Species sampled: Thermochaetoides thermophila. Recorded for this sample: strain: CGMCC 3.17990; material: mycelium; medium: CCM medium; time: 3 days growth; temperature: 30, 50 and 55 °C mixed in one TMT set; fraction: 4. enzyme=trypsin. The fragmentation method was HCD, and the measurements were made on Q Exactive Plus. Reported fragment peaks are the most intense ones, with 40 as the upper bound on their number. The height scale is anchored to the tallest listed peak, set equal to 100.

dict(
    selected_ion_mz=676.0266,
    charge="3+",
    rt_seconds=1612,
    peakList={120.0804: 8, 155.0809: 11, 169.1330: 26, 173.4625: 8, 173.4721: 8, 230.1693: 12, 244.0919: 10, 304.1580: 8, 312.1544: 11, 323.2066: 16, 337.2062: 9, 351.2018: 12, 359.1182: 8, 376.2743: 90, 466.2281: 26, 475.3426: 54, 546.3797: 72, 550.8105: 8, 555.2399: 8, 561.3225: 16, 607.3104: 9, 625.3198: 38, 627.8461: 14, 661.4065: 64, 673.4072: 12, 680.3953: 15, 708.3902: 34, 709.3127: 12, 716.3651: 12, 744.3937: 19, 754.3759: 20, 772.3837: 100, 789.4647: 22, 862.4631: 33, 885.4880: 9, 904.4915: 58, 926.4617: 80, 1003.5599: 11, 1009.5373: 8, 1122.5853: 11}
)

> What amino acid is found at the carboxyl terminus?
K (lysine).

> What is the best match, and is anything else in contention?
#1 [TMT6plex]-M[Oxidation]FTFPGPVDQDAVK[TMT6plex] | 99%

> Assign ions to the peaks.
772.38 b4, 376.27 y1, 926.46 b6, 546.38 y3, 661.41 y4, 904.49 y6, 475.34 y2, 625.32 b3, 708.39 b4-CH4SO, 862.46 b6-CH4SO, 466.23 internal PGPVD, 789.46 y5, 754.38 b4-H2O, 744.39 a4, 561.32 b3-CH4SO, 627.85 y10 2+, 230.17 cleaved tag, 351.20 internal PGPV, 312.15 internal PVD, 1003.56 y7, 155.08 internal PG, 1122.59 b8, 244.09 internal DQ, 607.31 b3-H2O, 120.08 Imm-F, 359.12 internal DQD, 555.24 internal PVDQD, 550.81 y8 2+

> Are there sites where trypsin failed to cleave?
No.